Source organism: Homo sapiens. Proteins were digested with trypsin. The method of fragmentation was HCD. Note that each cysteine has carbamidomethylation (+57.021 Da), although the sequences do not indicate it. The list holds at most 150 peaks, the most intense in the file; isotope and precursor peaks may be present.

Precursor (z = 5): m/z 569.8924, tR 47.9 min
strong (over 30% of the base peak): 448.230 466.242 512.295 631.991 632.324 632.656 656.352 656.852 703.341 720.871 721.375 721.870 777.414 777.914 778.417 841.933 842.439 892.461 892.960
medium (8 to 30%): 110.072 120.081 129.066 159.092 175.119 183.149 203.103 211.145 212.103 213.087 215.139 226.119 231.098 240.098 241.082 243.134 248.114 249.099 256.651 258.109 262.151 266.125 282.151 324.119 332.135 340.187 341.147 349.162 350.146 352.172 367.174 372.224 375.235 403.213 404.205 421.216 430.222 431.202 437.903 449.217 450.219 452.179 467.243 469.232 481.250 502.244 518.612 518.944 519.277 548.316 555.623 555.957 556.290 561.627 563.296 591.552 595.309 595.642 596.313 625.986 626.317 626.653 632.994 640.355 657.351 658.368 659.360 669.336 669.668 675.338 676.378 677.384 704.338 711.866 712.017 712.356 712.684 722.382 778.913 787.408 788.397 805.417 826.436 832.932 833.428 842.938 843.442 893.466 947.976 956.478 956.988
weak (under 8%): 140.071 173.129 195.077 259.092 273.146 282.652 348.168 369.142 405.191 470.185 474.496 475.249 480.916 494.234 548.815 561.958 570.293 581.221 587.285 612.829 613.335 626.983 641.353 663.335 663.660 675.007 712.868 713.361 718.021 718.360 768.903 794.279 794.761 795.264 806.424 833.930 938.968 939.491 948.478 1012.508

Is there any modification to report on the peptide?
No, nothing to report.

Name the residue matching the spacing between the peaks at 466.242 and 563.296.
Observed 97.054, residue mass 97.053, matched to proline (P).

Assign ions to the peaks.
110.07 [imm. H] | 159.09 [imm. W] | 175.12 [y1] | 183.15 [int. PL-CO] | 203.10 [int. TE-CO] | 211.15 [int. PL] | 213.09 [int. TE-H2O] | 215.14 [int. LE-CO] | 231.10 [int. TE] | 240.10 [int. EQ-H2O] | 241.08 [int. EE-H2O] | 243.13 [int. LE] | 248.11 [b2-H2O] | 249.10 [b2-NH3] | 256.65 [y4 2+] | 258.11 [int. EQ] | 259.09 [int. EE] | 266.13 [b2] | 273.15 [b5-H2O 2+] | 282.15 [b5 2+] | 282.65 [b5 2+ isotope] | 340.19 [int. PLE] | 349.16 [b3-H2O] | 350.15 [b3-NH3] | 367.17 [b3] | 375.24 [y3] | 403.21 [b7 2+] | 437.90 [y10 3+] | 448.23 [b4-H2O] | 449.22 [b4-NH3] | 450.22 [b4-NH3 isotope] | 466.24 [b4] | 467.24 [b4 isotope] | 469.23 [int. PLEE] | 480.92 [y11 3+] | 481.25 [y11 3+ isotope] | 512.30 [y4] | 518.61 [y12 3+] | 518.94 [y12 3+ isotope] | 519.28 [y12 3+ 2nd isotope] | 548.32 [y8 2+] | 548.82 [y8 2+ isotope] | 561.63 [y13 3+] | 561.96 [y13 3+ isotope] | 563.30 [b5] | 595.31 [y14 3+] | 595.64 [y14 3+ isotope] | 612.83 [y9 2+] | 613.34 [y9 2+ isotope] | 640.36 [y5] | 641.35 [y5 isotope] | 656.35 [y10 2+] | 656.85 [y10 2+ isotope] | 657.35 [y10 2+ 2nd isotope] | 658.37 [b6-H2O] | 676.38 [b6] | 677.38 [b6 isotope] | 711.87 [y11-H2O 2+] | 712.36 [y11-NH3 2+] | 720.87 [y11 2+] | 721.38 [y11 2+ isotope] | 721.87 [y11 2+ 2nd isotope] | 768.90 [y12-NH3 2+] | 777.41 [y12 2+] | 777.91 [y12 2+ isotope] | 778.42 [y12 2+ 2nd isotope] | 778.91 [y12 2+ 3rd isotope] | 787.41 [b7-H2O] | 788.40 [b7-NH3] | 805.42 [b7] | 806.42 [b7 isotope] | 826.44 [y6] | 832.93 [y13-H2O 2+] | 833.43 [y13-NH3 2+] | 833.93 [y13-NH3 2+ isotope] | 841.93 [y13 2+] | 842.44 [y13 2+ isotope] | 842.94 [y13 2+ 2nd isotope] | 843.44 [y13 2+ 3rd isotope] | 892.46 [y14 2+] | 892.96 [y14 2+ isotope] | 893.47 [y14 2+ 2nd isotope] | 947.98 [y15-NH3 2+] | 948.48 [y15-NH3 2+ isotope]

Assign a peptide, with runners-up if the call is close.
{"QHTVPLEEQTELESERLWQHVTR": 0.99}

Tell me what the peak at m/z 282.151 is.
Peak m/z 282.151 -> b5 2+: the first 5 residues (QHTVP), charge 2+.

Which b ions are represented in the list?
b2, b3, b4, b5, b6 and b7.

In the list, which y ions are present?
y1, y3, y4, y5, y6, y8, y9, y10, y11, y12, y13 and y14.